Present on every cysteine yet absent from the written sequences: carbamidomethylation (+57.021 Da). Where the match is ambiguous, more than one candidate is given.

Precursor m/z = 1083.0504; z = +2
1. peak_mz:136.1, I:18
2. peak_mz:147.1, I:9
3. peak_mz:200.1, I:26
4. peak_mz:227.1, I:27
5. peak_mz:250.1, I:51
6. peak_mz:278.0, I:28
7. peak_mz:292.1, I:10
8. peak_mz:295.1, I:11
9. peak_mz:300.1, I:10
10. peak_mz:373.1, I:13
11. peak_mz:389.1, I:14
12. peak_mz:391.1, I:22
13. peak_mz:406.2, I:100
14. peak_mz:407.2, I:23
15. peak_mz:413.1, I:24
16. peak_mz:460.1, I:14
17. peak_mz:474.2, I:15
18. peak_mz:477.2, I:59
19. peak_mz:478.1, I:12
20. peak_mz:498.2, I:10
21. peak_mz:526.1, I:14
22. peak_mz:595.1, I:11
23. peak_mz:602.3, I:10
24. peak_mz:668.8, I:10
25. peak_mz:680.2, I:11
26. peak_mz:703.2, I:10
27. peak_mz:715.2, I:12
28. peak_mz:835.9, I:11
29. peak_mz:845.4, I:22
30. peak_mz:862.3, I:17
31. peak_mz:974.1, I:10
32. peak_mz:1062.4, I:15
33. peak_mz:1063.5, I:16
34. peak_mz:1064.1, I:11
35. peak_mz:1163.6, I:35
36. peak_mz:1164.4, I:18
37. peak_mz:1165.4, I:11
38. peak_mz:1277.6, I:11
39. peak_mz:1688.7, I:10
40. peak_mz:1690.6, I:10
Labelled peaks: 147.1 y1 +K; 474.2 y4 +DVL; 602.3 y5 +Q; 715.2 y6 +L; 862.3 y7 +F; 1062.4 y9 +AE; 1163.6 y10 +T; 1688.7 y14; 278.0 b2 +NY; 406.2 b3 +Q; 477.2 b4 +A; 703.2 b6 +PE; 835.9 y14-H2O(2+); 389.1 b3-NH3; 460.1 b4-NH3; 250.1 a2; 845.4 y7-NH3 or y14(2+); 136.1 imm(Y); 407.2 b3 iso1; 478.1 b4 iso1; 1164.4 y10 iso1
Peptide: NYQAPEWLTAEFLQDVLK, confident
Modifications: none
Precursor mass error: +1.0 ppm
Intensity explained: 66%
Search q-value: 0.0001
Neutral mass: 2164.086 Da

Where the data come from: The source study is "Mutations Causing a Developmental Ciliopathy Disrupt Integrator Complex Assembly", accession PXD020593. Species listed for the study: Drosophila melanogaster and Homo sapiens. Conditions of this sample: strain: S2. Cleaved with trypsin. Mass spectrometer used: Orbitrap Fusion. Expect fragment mass errors of up to 0.5 m/z.